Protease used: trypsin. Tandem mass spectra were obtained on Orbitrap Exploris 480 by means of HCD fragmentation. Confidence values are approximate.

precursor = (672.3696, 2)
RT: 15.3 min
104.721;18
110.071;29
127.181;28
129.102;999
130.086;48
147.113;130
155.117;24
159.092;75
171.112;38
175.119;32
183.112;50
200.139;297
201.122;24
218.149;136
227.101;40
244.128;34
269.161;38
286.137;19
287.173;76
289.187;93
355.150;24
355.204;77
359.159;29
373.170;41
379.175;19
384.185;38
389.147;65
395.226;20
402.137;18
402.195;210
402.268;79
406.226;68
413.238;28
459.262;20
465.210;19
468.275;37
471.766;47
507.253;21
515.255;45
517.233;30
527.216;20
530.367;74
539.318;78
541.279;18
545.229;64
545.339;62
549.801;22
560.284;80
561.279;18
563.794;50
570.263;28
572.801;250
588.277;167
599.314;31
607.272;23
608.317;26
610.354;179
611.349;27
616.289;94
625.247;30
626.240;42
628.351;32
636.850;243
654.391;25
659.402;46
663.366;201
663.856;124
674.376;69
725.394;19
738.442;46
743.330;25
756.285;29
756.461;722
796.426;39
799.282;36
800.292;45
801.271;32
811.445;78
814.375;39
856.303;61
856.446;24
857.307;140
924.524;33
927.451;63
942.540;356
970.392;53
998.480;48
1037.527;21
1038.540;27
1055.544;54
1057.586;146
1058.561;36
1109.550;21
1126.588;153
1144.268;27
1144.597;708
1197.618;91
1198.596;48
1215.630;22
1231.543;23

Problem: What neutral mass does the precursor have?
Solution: Applying (m/z − 1.00728) × 2 yields 1342.725 Da.

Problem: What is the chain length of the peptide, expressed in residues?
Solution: Length: 12 residues.

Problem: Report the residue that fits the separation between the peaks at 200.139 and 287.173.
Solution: For a gap of 87.034, the match is serine (S), with residue mass 87.032.

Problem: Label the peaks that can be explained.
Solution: 147.113 y1; 218.149 y2; 289.187 y3; 402.268 y4; 530.367 y5; 659.402 y6; 756.461 y7; 942.540 y8; 471.766 y8(2+); 1057.586 y9; 1144.597 y10; 572.801 y10(2+); 636.850 y11(2+); 200.139 b2; 287.173 b3; 402.195 b4; 588.277 b5; 814.375 b7; 1055.544 b9; 1126.588 b10; 563.794 b10(2+); 1197.618 b11; 599.314 b11(2+); 129.102 y1-H2O; 130.086 y1-NH3; 201.122 y2-NH3; 738.442 y7-H2O; 924.524 y8-H2O; 183.112 b2-NH3; 269.161 b3-H2O; 384.185 b4-H2O; 570.263 b5-H2O; 1037.527 b9-H2O; 1038.540 b9-NH3; 1109.550 b10-NH3; 560.284 a5; 663.366 p-H2O(2+); 663.856 p-NH3(2+); 227.101 internal-PE; 389.147 internal-SDW; 539.318 internal-PEKLA; 541.279 internal-WPEK; 610.354 internal-PEKLAA; 159.092 imm W

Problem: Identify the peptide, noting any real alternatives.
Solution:
1. AKSDWPEKLAAK, almost certain

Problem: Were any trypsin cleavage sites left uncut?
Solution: 2: after K2 and K8.

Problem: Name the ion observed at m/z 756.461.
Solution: m/z 756.461 is due to y7, that is, the last 7 residues (PEKLAAK), charge 1+.

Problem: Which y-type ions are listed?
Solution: y1, y2, y3, y4, y5, y6, y7, y8, y9, y10 and y11.